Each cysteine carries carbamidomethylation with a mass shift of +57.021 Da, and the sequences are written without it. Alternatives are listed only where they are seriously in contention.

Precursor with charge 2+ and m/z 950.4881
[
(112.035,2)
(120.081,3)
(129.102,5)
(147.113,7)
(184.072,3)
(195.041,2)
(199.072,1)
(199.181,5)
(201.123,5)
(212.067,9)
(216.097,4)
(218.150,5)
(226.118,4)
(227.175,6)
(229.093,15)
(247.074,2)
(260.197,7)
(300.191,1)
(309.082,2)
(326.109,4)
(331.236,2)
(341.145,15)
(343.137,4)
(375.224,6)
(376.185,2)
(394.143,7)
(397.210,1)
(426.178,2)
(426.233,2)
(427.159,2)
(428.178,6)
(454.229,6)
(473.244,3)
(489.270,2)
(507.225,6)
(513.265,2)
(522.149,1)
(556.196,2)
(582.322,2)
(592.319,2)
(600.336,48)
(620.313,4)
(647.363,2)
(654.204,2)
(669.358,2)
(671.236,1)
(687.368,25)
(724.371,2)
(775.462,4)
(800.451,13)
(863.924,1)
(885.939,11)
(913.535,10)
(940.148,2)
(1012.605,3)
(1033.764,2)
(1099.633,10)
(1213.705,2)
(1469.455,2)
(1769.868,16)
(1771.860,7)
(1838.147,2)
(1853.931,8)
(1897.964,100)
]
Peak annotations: 600.336 (y5), 687.368 (y6), 341.145 (internal PQD), 229.093 (b2), 800.451 (y7), 1099.633 (y10), 913.535 (y8), 212.067 (b2-NH3), 147.113 (y1), 260.197 (y2), 454.229 (internal PQDL), 428.178 (internal SPQD), 375.224 (y3), 129.102 (y1-H2O), 343.137 (b3), 326.109 (b3-NH3), 1012.605 (y9), 582.322 (y5-H2O), 426.233 (internal LSPQ), 669.358 (y6-H2O), 556.196 (b5-NH3), 427.159 (b4-NH3), 426.178 (b4-H2O), 300.191 (internal LSV)
Candidate sequences:
* NNNTEDLSVILSPQDLK [99%]
Elemental formula: C80H134N22O31 | Theoretical neutral mass: 1898.9585 Da | Matched intensity: 47% | From protein: V-type ATP synthase subunit E (atpE, S6A019) | Protein positions: 118-134 | Neutral mass: 1898.962 Da | Residues the ladder does not order: T4-L7, P13-Q14

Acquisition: Sample details: organism: Treponema pedis; material: cell pellet. Enzymatic digestion was performed using trypsin. Instrument | Q Exactive.